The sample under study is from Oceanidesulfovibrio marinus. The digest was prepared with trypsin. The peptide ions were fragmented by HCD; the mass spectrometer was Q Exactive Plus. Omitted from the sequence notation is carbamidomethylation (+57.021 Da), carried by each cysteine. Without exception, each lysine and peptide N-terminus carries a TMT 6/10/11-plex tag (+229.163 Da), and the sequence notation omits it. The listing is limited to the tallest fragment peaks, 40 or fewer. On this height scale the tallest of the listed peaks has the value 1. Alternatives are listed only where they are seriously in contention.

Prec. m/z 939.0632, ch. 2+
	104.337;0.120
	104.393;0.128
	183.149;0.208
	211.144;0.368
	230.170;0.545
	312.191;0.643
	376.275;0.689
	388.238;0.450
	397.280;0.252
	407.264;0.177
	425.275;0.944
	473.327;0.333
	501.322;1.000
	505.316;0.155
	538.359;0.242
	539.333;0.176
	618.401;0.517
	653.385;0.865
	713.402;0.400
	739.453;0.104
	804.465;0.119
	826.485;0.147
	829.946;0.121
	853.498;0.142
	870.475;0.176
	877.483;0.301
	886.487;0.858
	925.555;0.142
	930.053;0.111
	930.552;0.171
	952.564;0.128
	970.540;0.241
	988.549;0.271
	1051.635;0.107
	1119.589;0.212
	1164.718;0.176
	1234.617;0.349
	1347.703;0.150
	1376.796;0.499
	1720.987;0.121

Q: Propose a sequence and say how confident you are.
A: GTIPDIVVNSLYK [very high, 99%]

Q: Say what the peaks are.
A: 501.322 -> b3, 376.275 -> y1, 312.191 -> TIP internal, 230.170 -> cleaved tag, 1376.796 -> y10, 388.238 -> b2, 713.402 -> b5, 473.327 -> a3, 539.333 -> y2, 1164.718 -> y8, 930.552 -> precursor-NH3^2, 826.485 -> b6, 925.555 -> b7, 853.498 -> y5, 952.564 -> y6, 930.053 -> precursor-H2O^2, 1051.635 -> y7, 739.453 -> y4

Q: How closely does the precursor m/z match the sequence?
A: Computed m/z 939.0610, giving +2.3 ppm error.

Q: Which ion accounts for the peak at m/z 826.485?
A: That peak, m/z 826.485, is b6: the first 6 residues (GTIPDI), charge 1+.

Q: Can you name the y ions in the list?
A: y1, y2, y4, y5, y6, y7, y8 and y10.